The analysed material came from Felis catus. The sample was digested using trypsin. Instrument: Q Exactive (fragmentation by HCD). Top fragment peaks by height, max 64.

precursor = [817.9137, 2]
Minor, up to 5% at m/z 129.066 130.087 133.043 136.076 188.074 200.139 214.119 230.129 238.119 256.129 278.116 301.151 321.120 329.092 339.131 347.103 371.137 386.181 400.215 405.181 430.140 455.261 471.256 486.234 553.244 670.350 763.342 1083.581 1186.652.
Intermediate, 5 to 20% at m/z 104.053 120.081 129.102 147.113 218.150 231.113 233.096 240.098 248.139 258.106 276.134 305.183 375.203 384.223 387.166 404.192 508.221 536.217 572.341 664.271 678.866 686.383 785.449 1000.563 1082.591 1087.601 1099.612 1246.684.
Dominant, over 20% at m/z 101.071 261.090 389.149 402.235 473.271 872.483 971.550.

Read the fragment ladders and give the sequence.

Neutral mass 1633.813 Da (precursor m/z 817.9137, 2+).

We read the y series from the C-terminus, starting from water plus a proton (19.018):
y1 147.113: +128.095 = K
y2 218.150: +71.037 = A
y3 305.183: +87.033 = S
y4 402.235: +97.052 = P
y5 473.271: +71.036 = A
y6 572.341: +99.070 = V
y7 686.383: +114.042 = N
y8 785.449: +99.066 = V
y9 872.483: +87.034 = S
y10 971.550: +99.067 = V
y11 1099.612: +128.062 = Q
y12 1246.684: +147.072 = F
What remains between the final y ion and the whole peptide (MH+)? 388.14 = a gap, not read here

Beginning at a proton (1.007), read the b ions from the N-terminus:
b2 261.090: +260.083 = perhaps E + M (order unknown)
b3 389.149: +128.059 = Q
b4 536.217: +147.068 = F
b5 664.271: +128.054 = Q
b6 763.342: +99.071 = V

These steps get as far as <260.083>QFQVSVNVAPSAK, leaving the gaps open.

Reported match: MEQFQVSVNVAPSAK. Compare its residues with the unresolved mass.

The gap of 260.083 is ME, calculated 260.083.
Calculated mass 1633.813 Da; observed 1633.813 Da.

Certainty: 99%
Fragment assignments: 147.113 y1, 218.150 y2, 305.183 y3, 402.235 y4, 473.271 y5, 572.341 y6, 686.383 y7, 785.449 y8, 872.483 y9, 971.550 y10, 1099.612 y11, 1246.684 y12, 261.090 b2, 389.149 b3, 536.217 b4, 664.271 b5, 763.342 b6, 129.102 y1-H2O, 130.087 y1-NH3, 200.139 y2-H2O, 384.223 y4-H2O, 455.261 y5-H2O, 1082.591 y11-NH3, 678.866 y13-H2O^2+, 371.137 b3-H2O, 233.096 a2, 508.221 a4, 214.119 internal-VN, 238.119 internal-APS-H2O, 248.139 internal-QF-CO, 256.129 internal-APS, 276.134 internal-QF, 301.151 internal-SVN, 375.203 internal-FQV, 404.192 internal-QFQ, 101.071 imm(Q), 104.053 imm(M), 120.081 imm(F)